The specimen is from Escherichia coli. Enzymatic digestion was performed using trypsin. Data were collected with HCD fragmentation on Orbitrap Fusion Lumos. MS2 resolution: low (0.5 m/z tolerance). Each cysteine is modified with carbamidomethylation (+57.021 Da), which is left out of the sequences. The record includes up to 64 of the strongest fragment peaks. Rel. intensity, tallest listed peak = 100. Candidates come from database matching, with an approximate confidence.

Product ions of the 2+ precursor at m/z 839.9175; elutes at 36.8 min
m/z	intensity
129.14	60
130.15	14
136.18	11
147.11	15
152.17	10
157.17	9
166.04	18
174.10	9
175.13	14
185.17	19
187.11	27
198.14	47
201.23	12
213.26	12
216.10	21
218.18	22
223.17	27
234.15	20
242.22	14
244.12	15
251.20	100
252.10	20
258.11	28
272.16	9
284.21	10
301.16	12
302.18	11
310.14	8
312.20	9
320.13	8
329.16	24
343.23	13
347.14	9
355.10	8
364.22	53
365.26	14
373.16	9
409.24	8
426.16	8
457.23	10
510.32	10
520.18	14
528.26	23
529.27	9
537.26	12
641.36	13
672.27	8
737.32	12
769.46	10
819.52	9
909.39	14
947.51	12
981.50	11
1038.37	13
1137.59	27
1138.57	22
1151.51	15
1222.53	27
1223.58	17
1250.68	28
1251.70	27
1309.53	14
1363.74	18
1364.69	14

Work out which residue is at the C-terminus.
Lysine (K)

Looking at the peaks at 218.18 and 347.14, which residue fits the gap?
The residue mass of glutamate (E) is 129.04, which matches the gap of 128.96.

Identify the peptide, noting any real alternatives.
1) GSALKALEGDAEW(kyn)EAK	high, 90%

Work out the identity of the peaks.
147.11 is y1 | 218.18 is y2 | 347.14 is y3 | 537.26 is y4 | 737.32 is y6 | 909.39 is y8 | 1038.37 is y9 | 1151.51 is y10 | 1222.53 is y11 | 216.10 is b3 | 329.16 is b4 | 457.23 is b5 | 528.26 is b6 | 641.36 is b7 | 129.14 is y1-H2O | 198.14 is b3-H2O | 510.32 is b6-H2O | 301.16 is a4 | 520.18 is y4-NH3 or y9++ | 529.27 is b6 13C | 1223.58 is y11 13C